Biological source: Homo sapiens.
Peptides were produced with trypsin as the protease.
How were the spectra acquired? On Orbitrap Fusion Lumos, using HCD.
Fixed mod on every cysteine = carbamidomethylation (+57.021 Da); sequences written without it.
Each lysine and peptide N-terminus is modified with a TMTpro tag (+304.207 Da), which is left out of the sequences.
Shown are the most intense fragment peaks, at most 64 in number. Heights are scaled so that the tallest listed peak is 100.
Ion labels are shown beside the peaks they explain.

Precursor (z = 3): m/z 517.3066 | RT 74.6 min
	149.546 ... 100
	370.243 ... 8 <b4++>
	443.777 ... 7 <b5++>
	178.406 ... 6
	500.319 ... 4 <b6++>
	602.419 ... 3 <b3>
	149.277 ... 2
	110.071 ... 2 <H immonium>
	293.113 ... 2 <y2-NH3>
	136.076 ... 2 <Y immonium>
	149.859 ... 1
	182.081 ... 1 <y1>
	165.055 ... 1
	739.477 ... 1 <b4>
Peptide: IIAHFLIQQY
Est. probability: 99%
Intensity explained: 21%
Bond coverage: 5 of 9
Protein: ATP-dependent DNA helicase Q1 (RECQL, P46063)
Residues: 545-554
Protein's organism: Homo sapiens
Peptide ends: one end was not made by the enzyme